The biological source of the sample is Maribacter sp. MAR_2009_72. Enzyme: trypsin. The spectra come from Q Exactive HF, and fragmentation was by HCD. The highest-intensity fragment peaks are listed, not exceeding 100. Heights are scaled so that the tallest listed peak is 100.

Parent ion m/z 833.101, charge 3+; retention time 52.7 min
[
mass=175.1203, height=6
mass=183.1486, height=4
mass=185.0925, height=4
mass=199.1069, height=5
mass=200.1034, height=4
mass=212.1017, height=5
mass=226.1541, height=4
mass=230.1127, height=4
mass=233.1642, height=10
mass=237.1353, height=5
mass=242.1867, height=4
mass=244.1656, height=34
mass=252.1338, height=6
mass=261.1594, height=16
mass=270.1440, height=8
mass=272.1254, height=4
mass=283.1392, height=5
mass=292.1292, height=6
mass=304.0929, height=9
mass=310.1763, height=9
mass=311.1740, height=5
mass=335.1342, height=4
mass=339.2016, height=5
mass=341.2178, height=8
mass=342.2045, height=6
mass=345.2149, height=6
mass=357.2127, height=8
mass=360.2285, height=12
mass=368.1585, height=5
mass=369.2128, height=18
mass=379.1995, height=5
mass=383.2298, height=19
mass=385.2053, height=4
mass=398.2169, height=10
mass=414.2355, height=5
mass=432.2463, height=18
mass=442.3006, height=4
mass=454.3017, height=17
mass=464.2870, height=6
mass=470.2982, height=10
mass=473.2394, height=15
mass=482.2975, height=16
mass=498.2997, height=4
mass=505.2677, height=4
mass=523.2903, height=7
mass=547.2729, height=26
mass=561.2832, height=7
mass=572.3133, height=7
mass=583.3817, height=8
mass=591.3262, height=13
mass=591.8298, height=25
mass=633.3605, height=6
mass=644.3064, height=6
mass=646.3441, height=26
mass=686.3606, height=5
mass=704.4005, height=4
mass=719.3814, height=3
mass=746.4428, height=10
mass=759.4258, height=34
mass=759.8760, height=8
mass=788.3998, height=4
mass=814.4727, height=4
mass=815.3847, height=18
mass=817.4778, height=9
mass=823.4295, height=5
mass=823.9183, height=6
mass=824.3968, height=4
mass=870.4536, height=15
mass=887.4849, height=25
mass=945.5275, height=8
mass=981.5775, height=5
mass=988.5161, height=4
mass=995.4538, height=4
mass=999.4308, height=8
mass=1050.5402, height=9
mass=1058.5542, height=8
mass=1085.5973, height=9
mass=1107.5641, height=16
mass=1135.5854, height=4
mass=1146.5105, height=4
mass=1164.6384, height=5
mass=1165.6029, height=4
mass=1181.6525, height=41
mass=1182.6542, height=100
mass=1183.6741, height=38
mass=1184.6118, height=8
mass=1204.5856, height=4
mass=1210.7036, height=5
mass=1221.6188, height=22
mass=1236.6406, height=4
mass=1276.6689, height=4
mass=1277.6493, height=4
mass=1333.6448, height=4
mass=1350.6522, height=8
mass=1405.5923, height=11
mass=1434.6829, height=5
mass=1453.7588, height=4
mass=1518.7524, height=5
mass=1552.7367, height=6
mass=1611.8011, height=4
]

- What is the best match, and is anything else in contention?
  IKDILYAQTTENGYQLVDSTPK (very strong)

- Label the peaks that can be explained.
  244.1656 -> y2, 345.2149 -> y3, 432.2463 -> y4, 547.2729 -> y5, 646.3441 -> y6, 759.4258 -> y7, 887.4849 -> y8, 1050.5402 -> y9, 1107.5641 -> y10, 1221.6188 -> y11, 1350.6522 -> y12, 1552.7367 -> y14, 242.1867 -> b2, 357.2127 -> b3, 470.2982 -> b4, 583.3817 -> b5, 746.4428 -> b6, 817.4778 -> b7, 945.5275 -> b8, 1276.6689 -> b11, 226.1541 -> y2-18, 414.2355 -> y4-18, 870.4536 -> y8-17, 1204.5856 -> y11-17, 1333.6448 -> y12-17, 1434.6829 -> y13-17, 339.2016 -> b3-18, 442.3006 -> a4, 335.1342 -> int NGY, 341.2178 -> int QLV, 342.2045 -> int DIL, 505.2677 -> int DILY

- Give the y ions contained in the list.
  y2, y3, y4, y5, y6, y7, y8, y9, y10, y11, y12 and y14.

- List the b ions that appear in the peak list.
  b2, b3, b4, b5, b6, b7, b8 and b11.